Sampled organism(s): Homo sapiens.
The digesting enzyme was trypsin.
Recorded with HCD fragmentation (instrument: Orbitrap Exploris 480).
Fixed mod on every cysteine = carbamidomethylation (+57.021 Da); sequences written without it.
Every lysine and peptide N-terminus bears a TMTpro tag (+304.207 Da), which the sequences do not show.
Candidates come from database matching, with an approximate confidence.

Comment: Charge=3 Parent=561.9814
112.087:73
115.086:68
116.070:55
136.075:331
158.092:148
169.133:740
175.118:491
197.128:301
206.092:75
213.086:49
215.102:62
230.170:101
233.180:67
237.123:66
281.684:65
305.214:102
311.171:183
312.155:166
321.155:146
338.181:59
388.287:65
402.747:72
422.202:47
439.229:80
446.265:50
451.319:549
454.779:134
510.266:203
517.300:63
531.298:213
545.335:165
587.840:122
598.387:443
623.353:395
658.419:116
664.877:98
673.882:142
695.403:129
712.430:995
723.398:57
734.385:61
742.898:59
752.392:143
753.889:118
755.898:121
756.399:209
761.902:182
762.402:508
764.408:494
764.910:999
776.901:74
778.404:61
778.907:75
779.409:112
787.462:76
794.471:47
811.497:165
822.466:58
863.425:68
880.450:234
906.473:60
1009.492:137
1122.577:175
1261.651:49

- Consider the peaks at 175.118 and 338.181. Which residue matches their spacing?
  The gap equals 163.063 and corresponds to tyrosine (Y), which has a residue mass of 163.063.

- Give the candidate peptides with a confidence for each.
  TRLEQEIATYR [very high]

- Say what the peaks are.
  imm(R-17)	112.087
imm(Y)	136.075
y1-17	158.092
y1	175.118
b2^2+	281.684
whole tag	305.214
y2-17	321.155
y2	338.181
b4^2+	402.747
y3-17	422.202
y3	439.229
y4	510.266
b6^2+	531.298
b2-17	545.335
b7^2+	587.840
y5	623.353
b3-17	658.419
b9-18^2+	664.877
b9^2+	673.882
y6-18	734.385
y6	752.392
b4-17	787.462
y7-17	863.425
y7	880.450
y8	1009.492
y9	1122.577
y10-17	1261.651

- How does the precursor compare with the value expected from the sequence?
  We calculate m/z 561.9832, so the error is -3.1 ppm.

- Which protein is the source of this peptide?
  Keratin, type I cytoskeletal 20 (KRT20, P35900), residues 361 to 371; it is shared, with other genes numbering 5.

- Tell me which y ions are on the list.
  y1, y2, y3, y4, y5, y6, y7, y8 and y9.

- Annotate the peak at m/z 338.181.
  The signal at m/z 338.181 corresponds to y2, namely the last 2 residues (YR), charge 1+.